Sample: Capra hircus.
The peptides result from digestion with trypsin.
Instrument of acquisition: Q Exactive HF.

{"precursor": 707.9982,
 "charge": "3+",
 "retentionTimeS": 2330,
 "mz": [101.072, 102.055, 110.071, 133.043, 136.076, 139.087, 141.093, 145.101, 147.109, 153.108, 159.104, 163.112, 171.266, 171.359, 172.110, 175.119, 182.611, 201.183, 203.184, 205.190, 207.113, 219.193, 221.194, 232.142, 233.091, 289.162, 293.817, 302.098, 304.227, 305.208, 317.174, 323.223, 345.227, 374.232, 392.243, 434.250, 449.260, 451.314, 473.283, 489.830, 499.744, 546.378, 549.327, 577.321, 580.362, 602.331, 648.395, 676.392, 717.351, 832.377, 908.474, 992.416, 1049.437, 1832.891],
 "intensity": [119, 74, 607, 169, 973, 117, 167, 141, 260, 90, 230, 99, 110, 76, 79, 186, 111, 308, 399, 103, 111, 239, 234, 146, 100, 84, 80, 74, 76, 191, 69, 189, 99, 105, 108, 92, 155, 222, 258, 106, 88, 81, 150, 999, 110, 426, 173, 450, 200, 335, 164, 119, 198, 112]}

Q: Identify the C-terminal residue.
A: Arginine (R)

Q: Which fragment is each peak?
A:
y1+	175.119
y2+	232.142
y3+	345.227
y5+	473.283
y6+	602.331
y7+	717.351
y8+	832.377
y9+	992.416
y10+	1049.437
b1+	392.243
b2+	449.260
b3+	577.321
b4+	676.392
b6-H2O+	908.474
a3+	549.327
a4+	648.395
int DEG	302.098
immonium Q	101.072
immonium E	102.055
immonium C(cam)	133.043
immonium Y	136.076

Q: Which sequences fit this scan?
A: (+304.21)-SGQVYSFGC(+57.02)N(+0.98)DEGALGR
Confidence in the match: almost certain
Alternatives: nothing close

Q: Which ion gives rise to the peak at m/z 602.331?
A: The ion at m/z 602.331 is y6+, corresponding to the last 6 residues (EGALGR), charge 1+.